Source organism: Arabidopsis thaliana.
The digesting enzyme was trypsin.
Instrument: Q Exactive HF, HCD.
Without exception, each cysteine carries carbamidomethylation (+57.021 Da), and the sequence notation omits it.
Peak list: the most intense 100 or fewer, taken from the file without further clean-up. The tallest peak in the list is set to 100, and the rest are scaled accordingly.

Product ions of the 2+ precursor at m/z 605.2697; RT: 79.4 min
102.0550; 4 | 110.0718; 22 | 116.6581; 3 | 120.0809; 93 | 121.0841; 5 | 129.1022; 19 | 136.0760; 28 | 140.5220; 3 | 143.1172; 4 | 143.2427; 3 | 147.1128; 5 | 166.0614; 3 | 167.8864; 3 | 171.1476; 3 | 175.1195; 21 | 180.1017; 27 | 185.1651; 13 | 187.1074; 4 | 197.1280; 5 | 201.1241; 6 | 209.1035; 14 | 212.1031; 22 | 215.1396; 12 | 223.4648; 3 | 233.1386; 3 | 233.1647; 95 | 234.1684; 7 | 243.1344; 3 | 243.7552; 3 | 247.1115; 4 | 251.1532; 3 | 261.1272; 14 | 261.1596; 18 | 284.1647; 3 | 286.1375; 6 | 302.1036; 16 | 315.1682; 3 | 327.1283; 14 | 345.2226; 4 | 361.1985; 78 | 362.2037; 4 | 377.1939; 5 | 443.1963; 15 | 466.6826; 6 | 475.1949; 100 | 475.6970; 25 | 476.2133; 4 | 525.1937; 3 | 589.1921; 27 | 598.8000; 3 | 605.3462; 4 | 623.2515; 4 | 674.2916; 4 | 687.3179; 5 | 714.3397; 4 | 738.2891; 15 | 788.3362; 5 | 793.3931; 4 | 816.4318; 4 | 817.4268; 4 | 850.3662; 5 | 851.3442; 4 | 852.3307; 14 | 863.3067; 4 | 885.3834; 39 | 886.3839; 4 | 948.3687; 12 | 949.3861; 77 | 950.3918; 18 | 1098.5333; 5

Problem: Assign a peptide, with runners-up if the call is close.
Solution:
  FLPNDM(ox)DWR [high, 99%]

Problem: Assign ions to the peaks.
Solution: F immonium 120.0809, F immonium iso1 121.0841, y1 175.1195, PN internal 212.1031, a2 233.1647, a2 iso1 234.1684, b2 261.1596, PND internal 327.1283, y2 361.1985, y2 iso1 362.2037, y7-CH4SO^2 443.1963, y7-NH3^2 466.6826, y7^2 475.1949, y7^2 iso1 475.6970, PNDM(ox)D internal 589.1921, y5-CH4SO 674.2916, y5 738.2891, y6-CH4SO 788.3362, y6 852.3307, y7-CH4SO 885.3834, y7-CH4SO iso1 886.3839, y7 949.3861, y7 iso1 950.3918

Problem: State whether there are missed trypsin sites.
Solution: No missed sites.

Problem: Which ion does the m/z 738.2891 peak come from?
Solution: The ion y5 accounts for m/z 738.2891: the last 5 residues (DMDWR), charge 1+.

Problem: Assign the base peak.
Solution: Peak at m/z 475.1949, assigned y7^2: the last 7 residues (PNDMDWR), charge 2+.